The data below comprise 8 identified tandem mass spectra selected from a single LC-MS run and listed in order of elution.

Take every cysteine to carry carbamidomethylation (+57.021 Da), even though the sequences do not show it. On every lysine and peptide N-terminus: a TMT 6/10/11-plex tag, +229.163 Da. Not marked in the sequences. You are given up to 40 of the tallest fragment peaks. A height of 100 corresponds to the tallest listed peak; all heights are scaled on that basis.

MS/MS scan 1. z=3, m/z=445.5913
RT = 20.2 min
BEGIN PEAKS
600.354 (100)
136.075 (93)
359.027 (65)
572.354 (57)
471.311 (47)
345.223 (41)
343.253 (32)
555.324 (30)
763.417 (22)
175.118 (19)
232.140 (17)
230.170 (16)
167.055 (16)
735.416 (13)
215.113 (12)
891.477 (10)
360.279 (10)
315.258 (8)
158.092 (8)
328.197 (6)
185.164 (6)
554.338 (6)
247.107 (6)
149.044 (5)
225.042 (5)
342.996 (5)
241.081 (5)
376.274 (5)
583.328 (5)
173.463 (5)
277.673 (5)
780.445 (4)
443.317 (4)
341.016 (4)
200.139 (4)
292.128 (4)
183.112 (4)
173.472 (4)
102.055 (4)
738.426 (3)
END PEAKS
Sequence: LQEYQVIGR, firm, 99%
Calculated monoisotopic mass: 1333.7557 Da
Bond coverage: 8 of 8
From protein: 60S ribosomal protein L20 (CTHT_0056900, G0SCE2)
Protein positions: 4-12
Neutral mass: 1333.752 Da
Assignments: imm E 102.055; imm Y 136.075; y1-NH3 158.092; y1 175.118; y2-NH3 215.113; whole tag 230.170; y2 232.140; int. YQ 292.128; a1 315.258; y3-NH3 328.197; b1 343.253; y3 345.223; a2 443.317; b2 471.311; y5-NH3 555.324; y5 572.354; b3-NH3 583.328; b3 600.354; y6 735.416; b4 763.417; b5 891.477

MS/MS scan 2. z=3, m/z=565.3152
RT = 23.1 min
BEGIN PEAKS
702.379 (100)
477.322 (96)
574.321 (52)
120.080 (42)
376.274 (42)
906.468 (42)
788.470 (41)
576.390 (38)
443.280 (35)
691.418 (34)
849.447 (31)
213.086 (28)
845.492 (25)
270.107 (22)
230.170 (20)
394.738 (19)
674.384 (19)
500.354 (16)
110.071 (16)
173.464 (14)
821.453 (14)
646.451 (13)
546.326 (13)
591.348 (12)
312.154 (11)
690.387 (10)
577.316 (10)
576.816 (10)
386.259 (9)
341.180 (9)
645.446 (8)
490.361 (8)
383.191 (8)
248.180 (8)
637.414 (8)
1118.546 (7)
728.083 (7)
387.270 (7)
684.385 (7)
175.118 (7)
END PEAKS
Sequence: GVGMQFGPDVTK, firm, 99%
Calculated monoisotopic mass: 1692.9275 Da
Bond coverage: 10 of 11
From protein: Serine/threonine-protein phosphatase (CTHT_0028160, G0S7H5)
Protein positions: 531-542
Neutral mass: 1692.924 Da
Assignments: imm F 120.080; int. PD 213.086; whole tag 230.170; int. GPD 270.107; int. PDV 312.154; y1 376.274; b2 386.259; y5^2 394.738; b3 443.280; y2 477.322; a4 546.326; b4 574.321; y3 576.390; y4-NH3 674.384; y4 691.418; b5 702.379; y5 788.470; a6 821.453; y6 845.492; b6 849.447; b7 906.468; b9 1118.546

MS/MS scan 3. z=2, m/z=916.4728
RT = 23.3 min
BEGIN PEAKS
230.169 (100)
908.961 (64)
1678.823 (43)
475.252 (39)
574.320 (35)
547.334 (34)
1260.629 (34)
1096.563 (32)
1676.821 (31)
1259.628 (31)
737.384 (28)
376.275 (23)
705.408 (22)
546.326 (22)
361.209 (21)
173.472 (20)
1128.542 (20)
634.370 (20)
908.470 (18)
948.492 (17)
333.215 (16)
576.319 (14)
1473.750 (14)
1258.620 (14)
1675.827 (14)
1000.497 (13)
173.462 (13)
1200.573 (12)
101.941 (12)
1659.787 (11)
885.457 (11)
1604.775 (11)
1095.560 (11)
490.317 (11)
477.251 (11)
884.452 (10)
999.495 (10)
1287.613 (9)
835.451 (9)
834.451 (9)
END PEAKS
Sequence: MNVYFNEASGNK, firm, 99%
Calculated monoisotopic mass: 1830.9340 Da
Bond coverage: 11 of 11
From protein: Tubulin beta chain (CTHT_0041050, G0SA54)
Protein positions: 47-58
Neutral mass: 1830.931 Da
Assignments: whole tag 230.169; a1 333.215; b1 361.209; y1 376.275; b2 475.252; y2 490.317; a3 546.326; y3 547.334; b3 574.320; y4 634.370; y5 705.408; b4 737.384; y6 834.451; y6 iso1 835.451; b5 884.452; y7 948.492; y8 1095.560; y9 1258.620

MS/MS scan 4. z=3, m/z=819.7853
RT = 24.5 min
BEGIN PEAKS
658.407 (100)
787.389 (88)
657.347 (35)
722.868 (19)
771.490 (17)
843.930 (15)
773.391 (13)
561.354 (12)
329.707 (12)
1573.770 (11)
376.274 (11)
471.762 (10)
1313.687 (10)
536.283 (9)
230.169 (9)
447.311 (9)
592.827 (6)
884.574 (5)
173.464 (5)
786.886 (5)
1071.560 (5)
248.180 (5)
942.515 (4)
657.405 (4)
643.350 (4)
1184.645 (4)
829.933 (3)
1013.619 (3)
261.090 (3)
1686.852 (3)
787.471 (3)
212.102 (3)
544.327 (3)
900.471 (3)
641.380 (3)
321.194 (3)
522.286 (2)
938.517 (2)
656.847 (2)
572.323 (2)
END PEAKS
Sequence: RVVENDELEMEIIPNAK, firm, 99%
Calculated monoisotopic mass: 2456.3351 Da
Bond coverage: 11 of 16
From protein: UTP--glucose-1-phosphate uridylyltransferase (CTHT_0053750, G0SBJ0)
Protein positions: 430-446
Neutral mass: 2456.334 Da
Assignments: int. PN 212.102; whole tag 230.169; int. EM 261.090; y4-NH3^2 321.194; y4^2 329.707; y1 376.274; y2 447.311; b6^2 471.762; b7^2 536.283; y3-NH3 544.327; y3 561.354; b8^2 592.827; y4-NH3 641.380; b9^2 657.347; y4 658.407; b10^2 722.868; y5 771.490; b11^2 787.389; b12^2 843.930; y6 884.574; b13^2 900.471; b6 942.515; y7 1013.619; b7 1071.560; b8 1184.645; b9 1313.687; b11 1573.770; b12 1686.852

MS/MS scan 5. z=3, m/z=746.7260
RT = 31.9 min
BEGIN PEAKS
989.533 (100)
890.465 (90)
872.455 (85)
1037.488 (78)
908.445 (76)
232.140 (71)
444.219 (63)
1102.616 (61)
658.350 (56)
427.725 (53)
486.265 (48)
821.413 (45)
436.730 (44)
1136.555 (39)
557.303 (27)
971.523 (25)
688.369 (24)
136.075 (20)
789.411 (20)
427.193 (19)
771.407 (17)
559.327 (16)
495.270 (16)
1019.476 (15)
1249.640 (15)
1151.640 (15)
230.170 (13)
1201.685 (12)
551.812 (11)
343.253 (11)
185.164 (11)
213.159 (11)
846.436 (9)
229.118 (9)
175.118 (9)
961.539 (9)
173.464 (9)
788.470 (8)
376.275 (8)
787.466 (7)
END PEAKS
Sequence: LSEETTVLVESYTLPDGR, firm, 99%
Calculated monoisotopic mass: 2237.1630 Da
Bond coverage: 15 of 17
From protein: Actin-related protein 2 (CTHT_0041870, G0SAD3)
Protein positions: 231-248
Neutral mass: 2237.156 Da
Assignments: imm Y 136.075; y1 175.118; int. VL-CO 185.164; int. VL 213.159; int. VE 229.118; whole tag 230.170; y2 232.140; b1 343.253; y4-NH3 427.193; y4 444.219; y5 557.303; b3 559.327; y6 658.350; b4 688.369; b5-H2O 771.407; b5 789.411; y7 821.413; b6-H2O 872.455; b6 890.465; y8 908.445; a7 961.539; b7-H2O 971.523; b7 989.533; y9-H2O 1019.476; y9 1037.488; b8 1102.616; y10 1136.555; b9 1201.685; y11 1249.640

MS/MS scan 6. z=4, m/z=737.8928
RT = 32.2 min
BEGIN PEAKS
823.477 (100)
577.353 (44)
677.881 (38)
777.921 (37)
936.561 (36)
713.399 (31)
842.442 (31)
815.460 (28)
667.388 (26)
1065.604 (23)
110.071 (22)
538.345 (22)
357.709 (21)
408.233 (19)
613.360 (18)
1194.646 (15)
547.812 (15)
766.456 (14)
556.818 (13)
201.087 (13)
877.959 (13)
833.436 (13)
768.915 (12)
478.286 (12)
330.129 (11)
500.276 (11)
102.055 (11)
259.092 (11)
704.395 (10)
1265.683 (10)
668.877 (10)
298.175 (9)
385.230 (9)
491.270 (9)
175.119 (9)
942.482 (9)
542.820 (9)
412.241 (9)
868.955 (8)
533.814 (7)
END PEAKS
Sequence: TFVHTPSIIEAEEAEEIGVEHLLR, firm, 99%
Calculated monoisotopic mass: 2947.5494 Da
Bond coverage: 19 of 23
From protein: 26S proteasome regulatory subunit-like protein (CTHT_0005020, G0RY12)
Protein positions: 163-186
Neutral mass: 2947.542 Da
Assignments: imm E 102.055; imm H 110.071; y1 175.119; int. EA 201.087; int. EE 259.092; int. PSI 298.175; int. EAE 330.129; b4^2 357.709; b5^2 408.233; y7^2 412.241; b2 478.286; b7-H2O^2 491.270; b7^2 500.276; y4 538.345; b8-H2O^2 547.812; b8^2 556.818; b3 577.353; b9^2 613.360; y5 667.388; b10-H2O^2 668.877; b10^2 677.881; b11-H2O^2 704.395; b11^2 713.399; y6 766.456; b12-H2O^2 768.915; b12^2 777.921; b5 815.460; y7 823.477; b13-H2O^2 833.436; b13^2 842.442; b14-H2O^2 868.955; b14^2 877.959; y8 936.561; b15^2 942.482; y9 1065.604; y10 1194.646; y11 1265.683

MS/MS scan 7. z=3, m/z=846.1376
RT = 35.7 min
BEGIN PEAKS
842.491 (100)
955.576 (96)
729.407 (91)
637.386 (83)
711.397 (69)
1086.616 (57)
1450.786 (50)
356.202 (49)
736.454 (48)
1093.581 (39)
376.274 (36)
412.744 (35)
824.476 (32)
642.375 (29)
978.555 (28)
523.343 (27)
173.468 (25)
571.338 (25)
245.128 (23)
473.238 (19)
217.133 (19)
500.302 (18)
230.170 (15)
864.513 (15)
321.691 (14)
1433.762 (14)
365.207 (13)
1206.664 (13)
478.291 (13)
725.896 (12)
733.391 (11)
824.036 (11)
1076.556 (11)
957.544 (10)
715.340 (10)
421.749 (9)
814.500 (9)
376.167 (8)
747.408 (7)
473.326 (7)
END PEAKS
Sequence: AAGAAASLIMPFLDNQVNFK, firm, 99%
Calculated monoisotopic mass: 2535.3925 Da
Bond coverage: 15 of 19
From protein: Putative proteasome protein (CTHT_0010260, G0S0J7)
Protein positions: 178-197
Neutral mass: 2535.391 Da
Assignments: int. PF-CO 217.133; whole tag 230.170; int. PF 245.128; int. MPF 376.167; y1 376.274; int. PFLD 473.238; b4 500.302; y2 523.343; b5 571.338; y3 637.386; b6 642.375; b7-H2O 711.397; int. PFLDNQ 715.340; y10^2 725.896; b7 729.407; y4 736.454; a8 814.500; b8-H2O 824.476; b8 842.491; y5 864.513; b9 955.576; y6 978.555; y7-NH3 1076.556; b10 1086.616; y7 1093.581; y8 1206.664; y10-NH3 1433.762; y10 1450.786

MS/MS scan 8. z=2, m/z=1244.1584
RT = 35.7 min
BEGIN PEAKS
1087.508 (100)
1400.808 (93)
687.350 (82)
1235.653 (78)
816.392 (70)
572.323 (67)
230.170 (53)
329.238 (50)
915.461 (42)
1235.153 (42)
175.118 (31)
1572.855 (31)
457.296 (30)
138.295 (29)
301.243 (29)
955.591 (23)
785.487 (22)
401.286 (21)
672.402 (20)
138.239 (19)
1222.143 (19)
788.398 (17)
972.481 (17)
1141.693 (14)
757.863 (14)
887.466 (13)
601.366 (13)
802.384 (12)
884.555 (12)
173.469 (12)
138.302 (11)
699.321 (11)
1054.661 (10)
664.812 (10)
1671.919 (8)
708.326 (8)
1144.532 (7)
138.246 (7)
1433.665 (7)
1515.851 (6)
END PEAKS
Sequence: VQDDEVGDGTTSVAVLAAELLR, firm, 99%
Calculated monoisotopic mass: 2486.3067 Da
Bond coverage: 18 of 21
From protein: T-complex protein 1 subunit beta (CTHT_0000220, G0RXS5)
Protein positions: 87-108
Neutral mass: 2486.302 Da
Assignments: y1 175.118; whole tag 230.170; a1 301.243; b1 329.238; y3 401.286; b2 457.296; b3 572.323; y5 601.366; y6 672.402; b4 687.350; y7 785.487; a5 788.398; b5 816.392; y8 884.555; a6 887.466; b6 915.461; y9 955.591; b7 972.481; y10 1054.661; b8 1087.508; y11 1141.693; b9 1144.532; p-H2O^2 1235.153; p-NH3^2 1235.653; y14 1400.808; b12 1433.665; y16 1572.855; y17 1671.919

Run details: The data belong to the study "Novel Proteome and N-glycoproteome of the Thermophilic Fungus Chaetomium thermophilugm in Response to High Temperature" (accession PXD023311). The biological source of the sample is Thermochaetoides thermophila. Conditions of this sample: strain: CGMCC 3.17990; material: mycelium; medium: CCM medium; time: 3 days growth; temperature: 30, 50 and 55 °C mixed in one TMT set; fraction: 10. Enzyme: trypsin. Peptides were fragmented with HCD and the spectra were recorded on Q Exactive Plus.